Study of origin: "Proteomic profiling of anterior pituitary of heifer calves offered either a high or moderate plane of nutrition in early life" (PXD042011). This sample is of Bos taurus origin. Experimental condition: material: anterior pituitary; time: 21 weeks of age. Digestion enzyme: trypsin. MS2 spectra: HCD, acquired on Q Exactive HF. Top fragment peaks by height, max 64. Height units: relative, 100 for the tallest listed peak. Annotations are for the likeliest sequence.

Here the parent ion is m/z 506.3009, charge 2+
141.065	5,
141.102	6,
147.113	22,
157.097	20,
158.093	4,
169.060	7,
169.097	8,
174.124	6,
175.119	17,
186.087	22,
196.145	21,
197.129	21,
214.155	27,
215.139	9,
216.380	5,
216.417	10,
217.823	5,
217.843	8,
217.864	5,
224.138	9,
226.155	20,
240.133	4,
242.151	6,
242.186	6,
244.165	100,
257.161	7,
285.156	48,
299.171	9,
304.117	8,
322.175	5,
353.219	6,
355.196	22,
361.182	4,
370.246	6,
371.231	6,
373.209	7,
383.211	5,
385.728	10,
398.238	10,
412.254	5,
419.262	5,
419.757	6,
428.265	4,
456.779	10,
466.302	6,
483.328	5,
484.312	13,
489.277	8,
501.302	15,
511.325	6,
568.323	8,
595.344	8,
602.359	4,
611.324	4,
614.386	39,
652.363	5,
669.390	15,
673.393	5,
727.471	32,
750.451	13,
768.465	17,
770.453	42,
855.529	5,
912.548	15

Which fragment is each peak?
{"y1+ +R": 175.119, "y3+ +GE": 361.182, "y4+ +K": 489.277, "y5+ +I": 602.359, "y6+ +A": 673.393, "y7+ +P": 770.453, "y7++": 385.728, "b2+ +QL": 242.151, "y1-NH3+": 158.093, "b2-H2O+": 224.138, "b3-NH3+": 322.175, "a2+": 214.155}

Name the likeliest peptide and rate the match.
QLPAIKGER, probability 0.99
Probably mixed in: VGQILKEPK, charge 2, m/z 506.31; its peaks: y1+ 147.113, b2+ 157.097, y2+ 244.165, b3+ 285.156, y3+ 373.209, b4+ 398.238, y4+ 501.302, b5+ 511.325, y5+ 614.386, y6+ 727.471, b7+ 768.465, y7+ 855.529, y8+ 912.548